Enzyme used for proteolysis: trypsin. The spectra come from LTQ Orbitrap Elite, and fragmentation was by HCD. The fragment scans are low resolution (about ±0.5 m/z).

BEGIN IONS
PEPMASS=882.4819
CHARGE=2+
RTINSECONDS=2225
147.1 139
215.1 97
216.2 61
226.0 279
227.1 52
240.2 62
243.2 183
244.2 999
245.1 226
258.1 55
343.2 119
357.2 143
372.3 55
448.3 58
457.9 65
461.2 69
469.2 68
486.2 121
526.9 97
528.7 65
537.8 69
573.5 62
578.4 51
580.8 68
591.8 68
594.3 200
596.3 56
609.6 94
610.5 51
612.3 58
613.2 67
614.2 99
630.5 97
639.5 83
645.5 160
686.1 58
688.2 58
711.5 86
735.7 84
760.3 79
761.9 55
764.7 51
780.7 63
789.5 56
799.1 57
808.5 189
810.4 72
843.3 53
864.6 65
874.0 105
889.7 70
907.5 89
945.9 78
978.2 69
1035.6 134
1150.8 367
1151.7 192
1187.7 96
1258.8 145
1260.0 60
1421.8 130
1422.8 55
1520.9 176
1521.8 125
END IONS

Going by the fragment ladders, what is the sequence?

The precursor has m/z 882.4819 and charge 2+, which gives a neutral mass of 1762.949 Da.

y-ion series, C-terminus onward, starting at 19.018 (water plus a proton):
y1 147.1: +128.1 = K/Q
y2 244.2: +97.1 = P
y3 343.2: +99.0 = V
y ion 1150.8: +807.6 = a gap, not read here
Mass difference, last y ion to MH+: 613.2 = a gap, not read here

The b-ion series, read from the N-terminus, with a start of 1.007 (one proton):
b2 243.2: +242.2 = a gap that may be E + L/I, or K/Q + N (this step gives no order)
b3 357.2: +114.0 = N
b4 486.2: +129.0 = E
b5 614.2: +128.0 = K/Q
b6 711.5: +97.3 = P
b7 810.4: +98.9 = V
b ion 1187.7: +377.3 = a gap, not read here
b ion 1258.8: +71.1 = A
b ion 1421.8: +163.0 = Y
b ion 1520.9: +99.1 = V
End of the b ladder to MH+ - H2O: 225.0 = a gap that may be K/Q + P (this step gives no order)

That gives <gap 242.2>NE(K/Q)PV<gap 377.3>AYVP(K/Q); these steps do not settle the rest.

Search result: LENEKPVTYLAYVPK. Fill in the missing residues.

- LE: calculated 242.127, observed 242.2
- TYL: calculated 377.195, observed 377.3
Its calculated mass is 1762.951 Da, and the precursor gives 1762.949.

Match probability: 99%
Ions assigned: 244.2 -> y(2); 1150.8 -> y(10); 226.0 -> y(2)-H2O or b(2)-NH3; 594.3 -> b(10)^2; 1151.7 -> y(10) iso1; 243.2 -> b(2); 1520.9 -> b(13); 1258.8 -> b(11); 357.2 -> b(3); 147.1 -> y(1); 1035.6 -> y(9)-H2O; 1421.8 -> b(12); 486.2 -> b(4); 343.2 -> y(3); 614.2 -> b(5); 215.1 -> a(2); 1187.7 -> b(10); 711.5 -> b(6); 810.4 -> b(7); 469.2 -> b(4)-NH3; 1260.0 -> b(11) iso1; 596.3 -> b(5)-H2O; 1422.8 -> b(12) iso1